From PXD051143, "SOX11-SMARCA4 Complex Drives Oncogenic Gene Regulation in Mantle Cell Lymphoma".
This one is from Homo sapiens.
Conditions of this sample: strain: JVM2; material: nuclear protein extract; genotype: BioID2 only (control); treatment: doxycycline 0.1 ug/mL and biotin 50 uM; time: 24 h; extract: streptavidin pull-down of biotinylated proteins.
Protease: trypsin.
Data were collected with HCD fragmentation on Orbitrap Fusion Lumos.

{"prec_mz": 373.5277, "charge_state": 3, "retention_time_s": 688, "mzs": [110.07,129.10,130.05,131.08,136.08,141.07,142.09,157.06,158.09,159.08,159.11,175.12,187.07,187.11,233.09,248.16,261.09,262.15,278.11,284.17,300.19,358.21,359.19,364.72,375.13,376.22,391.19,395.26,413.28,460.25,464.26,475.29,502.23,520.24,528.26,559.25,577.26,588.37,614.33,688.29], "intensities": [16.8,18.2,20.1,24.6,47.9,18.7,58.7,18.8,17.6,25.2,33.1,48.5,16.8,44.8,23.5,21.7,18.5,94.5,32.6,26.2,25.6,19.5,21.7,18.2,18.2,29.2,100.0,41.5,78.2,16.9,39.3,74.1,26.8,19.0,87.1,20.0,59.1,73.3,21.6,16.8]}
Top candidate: K[+58.0055]LLEGEESR, leaning, 75%; anything else, doubtful, 25%
Measured neutral mass: 1117.561 Da
Fragment ions:
175.12  y1 +R
262.15  y2 +S
391.19  y3 +E
520.24  y4 +E
577.26  y5 +G
300.19  b2 +K[+58.0055]L
413.28  b3 +L
158.09  y1-NH3
502.23  y4-H2O
559.25  y5-H2O
688.29  y6-H2O
142.09  b2-NH3++
395.26  b3-H2O
159.11  a1
159.08  int. EG-CO
187.07  int. EG